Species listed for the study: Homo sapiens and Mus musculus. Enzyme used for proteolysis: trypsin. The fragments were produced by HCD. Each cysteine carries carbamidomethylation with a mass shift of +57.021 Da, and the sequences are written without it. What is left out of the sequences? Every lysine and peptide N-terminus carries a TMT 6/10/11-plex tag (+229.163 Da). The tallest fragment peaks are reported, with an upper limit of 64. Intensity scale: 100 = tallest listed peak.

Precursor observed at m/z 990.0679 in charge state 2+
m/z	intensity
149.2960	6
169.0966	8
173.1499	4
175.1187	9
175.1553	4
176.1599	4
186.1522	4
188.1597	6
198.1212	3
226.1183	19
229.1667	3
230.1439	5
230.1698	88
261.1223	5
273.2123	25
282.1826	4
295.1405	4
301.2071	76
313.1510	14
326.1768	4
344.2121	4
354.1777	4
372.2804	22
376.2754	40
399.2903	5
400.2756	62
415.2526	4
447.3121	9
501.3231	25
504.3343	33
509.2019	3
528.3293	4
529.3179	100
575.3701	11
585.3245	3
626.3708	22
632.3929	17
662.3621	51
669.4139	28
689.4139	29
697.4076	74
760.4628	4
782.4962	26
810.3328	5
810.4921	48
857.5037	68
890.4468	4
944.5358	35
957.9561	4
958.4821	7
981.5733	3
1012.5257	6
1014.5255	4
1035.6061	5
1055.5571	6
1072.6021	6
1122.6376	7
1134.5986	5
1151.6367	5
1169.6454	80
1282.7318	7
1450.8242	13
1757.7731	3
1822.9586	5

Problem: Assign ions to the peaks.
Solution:
  529.3179 b3
  230.1698 whole tag
  1169.6454 y11
  301.2071 b1
  697.4076 b5
  857.5037 y8
  400.2756 b2
  810.4921 b6
  376.2754 y1
  944.5358 y9
  504.3343 y3
  689.4139 y6
  669.4139 a5
  782.4962 a6
  501.3231 a3
  273.2123 a1
  372.2804 a2
  626.3708 b4
  226.1183 internal PQ
  632.3929 y5
  313.1510 internal PQS
  1450.8242 y14
  575.3701 y4
  447.3121 y2
  169.0966 internal PA
  1282.7318 y12
  1122.6376 b9
  1072.6021 y10
  1151.6367 y11-H2O
  1035.6061 b8
  354.1777 internal PAGGA
  282.1826 internal PAL
  295.1405 internal PQS-H2O
  585.3245 y11²⁺

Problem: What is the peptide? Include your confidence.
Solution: AVEPALPQSPAGGAGAK, 0.99

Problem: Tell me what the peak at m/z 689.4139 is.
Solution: m/z 689.4139 is labelled y6, which refers to the last 6 residues (GGAGAK), charge 1+.

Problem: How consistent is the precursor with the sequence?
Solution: Theoretical m/z 990.0699; mass error -2.1 ppm.